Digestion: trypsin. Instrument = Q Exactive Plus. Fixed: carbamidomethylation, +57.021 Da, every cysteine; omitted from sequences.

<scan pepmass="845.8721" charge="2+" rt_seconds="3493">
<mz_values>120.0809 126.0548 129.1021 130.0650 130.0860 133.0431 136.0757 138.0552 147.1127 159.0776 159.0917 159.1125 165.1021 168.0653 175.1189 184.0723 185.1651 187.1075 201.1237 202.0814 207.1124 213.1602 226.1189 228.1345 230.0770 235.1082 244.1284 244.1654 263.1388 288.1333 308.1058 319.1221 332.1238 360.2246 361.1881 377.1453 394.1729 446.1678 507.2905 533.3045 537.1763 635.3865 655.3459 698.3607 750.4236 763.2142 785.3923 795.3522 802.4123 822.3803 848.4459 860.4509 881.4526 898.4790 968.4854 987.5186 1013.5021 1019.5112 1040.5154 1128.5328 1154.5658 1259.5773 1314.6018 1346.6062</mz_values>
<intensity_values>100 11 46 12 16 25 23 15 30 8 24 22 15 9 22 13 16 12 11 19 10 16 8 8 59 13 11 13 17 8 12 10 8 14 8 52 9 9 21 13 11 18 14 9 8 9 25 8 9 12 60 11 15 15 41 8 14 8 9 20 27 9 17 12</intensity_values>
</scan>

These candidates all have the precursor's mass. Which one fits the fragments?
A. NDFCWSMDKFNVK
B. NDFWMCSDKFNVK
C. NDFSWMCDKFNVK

Answer: A (NDFCWSMDKFNVK).

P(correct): 99%
Annotation: 147.1127 is y1, 360.2246 is y3, 507.2905 is y4, 635.3865 is y5, 881.4526 is y7, 968.4854 is y8, 1154.5658 is y9, 1314.6018 is y10, 230.0770 is b2, 377.1453 is b3, 537.1763 is b4, 129.1021 is y1-H2O, 130.0860 is y1-NH3, 202.0814 is a2, 244.1284 is internal-DK, 308.1058 is internal-FC, 361.1881 is internal-FNV, 120.0809 is imm. F, 133.0431 is imm. C(cam), 159.0917 is imm. W